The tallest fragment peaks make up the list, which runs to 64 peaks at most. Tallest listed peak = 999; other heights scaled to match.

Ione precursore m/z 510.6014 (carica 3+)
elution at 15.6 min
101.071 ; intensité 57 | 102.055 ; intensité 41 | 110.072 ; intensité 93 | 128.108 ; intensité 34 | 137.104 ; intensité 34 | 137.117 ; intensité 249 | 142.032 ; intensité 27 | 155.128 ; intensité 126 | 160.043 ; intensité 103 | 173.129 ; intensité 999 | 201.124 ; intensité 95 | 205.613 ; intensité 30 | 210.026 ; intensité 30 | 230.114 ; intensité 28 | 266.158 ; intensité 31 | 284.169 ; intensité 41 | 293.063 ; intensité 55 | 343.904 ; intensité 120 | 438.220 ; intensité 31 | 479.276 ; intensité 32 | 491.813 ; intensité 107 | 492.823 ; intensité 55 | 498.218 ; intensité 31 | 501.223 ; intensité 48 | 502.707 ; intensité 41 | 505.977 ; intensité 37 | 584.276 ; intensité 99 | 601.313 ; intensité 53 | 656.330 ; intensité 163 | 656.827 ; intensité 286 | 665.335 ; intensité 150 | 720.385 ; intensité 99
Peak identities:
y(1) +K(+8) 155.128
y(2) +E 284.169
y(5) +GNE 584.276
y(6) +K(+8) 720.385
y(8) 2+ +TK(+8) 479.276
y(10) 2+ +ED 601.313
y(11) 2+ +Q 665.335
b(2) +SI 201.124
y(1)-H2O 137.117
y(2)-H2O 266.158
y(11)-H2O 2+ 656.330
y(11)-NH3 2+ 656.827
a(2) 173.129
Q immonium 101.071
E immonium 102.055
Shortlist:
1) SIQEDTK(+8)K(+8)GNEEK(+8)	99%
PTMs: a heavy SILAC label on K7, a heavy SILAC label on K8 and a heavy SILAC label on K13
Formula: C43[13C]18H104N12[15N]6O26
Calculated monoisotopic mass: 1528.7795 Da
Precursor mass error: +1.9 ppm
Matched intensity: 74%
From protein: EH domain-binding protein 1 (EHBP1, Q8NDI1)

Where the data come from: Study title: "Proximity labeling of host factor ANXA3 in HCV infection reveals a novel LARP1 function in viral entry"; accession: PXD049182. The study looks for host proteins near annexin A3 (ANXA3) in hepatitis C virus-infected hepatoma cells, using BioID2 proximity labeling with SILAC quantification. ANXA3-BioID2 or BioID2-only cells, HCV-infected or uninfected, were biotin-labeled. Sample details: organism: Homo sapiens; hepatitis C virus; strain: Huh7.5; material: cell lysate streptavidin pull-down; extract: biotinylated proteins, streptavidin enrichment, in-gel trypsin digest. Digestion of the proteins employed trypsin. Spectra were recorded on Q Exactive using HCD fragmentation.